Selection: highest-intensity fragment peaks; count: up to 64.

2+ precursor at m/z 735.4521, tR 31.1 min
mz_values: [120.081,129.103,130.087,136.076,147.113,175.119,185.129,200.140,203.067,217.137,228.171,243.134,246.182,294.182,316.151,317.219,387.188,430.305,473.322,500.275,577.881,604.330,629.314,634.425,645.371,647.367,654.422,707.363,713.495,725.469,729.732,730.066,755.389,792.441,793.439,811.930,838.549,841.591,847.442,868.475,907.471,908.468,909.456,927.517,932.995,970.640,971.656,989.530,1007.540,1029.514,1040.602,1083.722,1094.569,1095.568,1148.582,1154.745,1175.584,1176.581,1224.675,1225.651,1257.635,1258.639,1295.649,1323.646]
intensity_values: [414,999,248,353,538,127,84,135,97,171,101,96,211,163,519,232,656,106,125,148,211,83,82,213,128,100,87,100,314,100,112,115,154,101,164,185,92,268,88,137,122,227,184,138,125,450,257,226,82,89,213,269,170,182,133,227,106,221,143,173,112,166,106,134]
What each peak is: 147.113 is y1 | 246.182 is y2 | 317.219 is y3 | 430.305 is y4 | 713.495 is y7 | 841.591 is y8 | 970.640 is y9 | 1083.722 is y10 | 1154.745 is y11 | 577.881 is y11^2+ | 634.425 is y12^2+ | 203.067 is b2 | 316.151 is b3 | 387.188 is b4 | 500.275 is b5 | 629.314 is b6 | 927.517 is b9 | 1040.602 is b10 | 129.103 is y1-18 | 130.087 is y1-17 | 185.129 is IA internal | 243.134 is IE internal
Best match: SDIAIEKGLLIAVK (0.99)
PTMs: none
Molecular formula: C67H120N16O20
Monoisotopic mass: 1468.8865 Da
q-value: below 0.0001
Probably mixed in: VKEIFDNVYSVDFGDGLKR, charge 3, m/z 734.38; its peaks: 175.119 is y1 | 228.171 is b2 | 473.322 is y4 | 645.371 is y6 | 792.441 is y7 | 907.471 is y8

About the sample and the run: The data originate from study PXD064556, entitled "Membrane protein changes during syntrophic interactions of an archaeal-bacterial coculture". The study covers Nitratidesulfovibrio vulgaris str. Hildenborough and Methanococcus maripaludis S2. The sample: treatment: monoculture; material: whole cells; medium: CCMA medium, anaerobic, 37 °C; time: stationary phase. The digestion used trypsin. MS/MS on Orbitrap Exploris 480, fragmentation by HCD.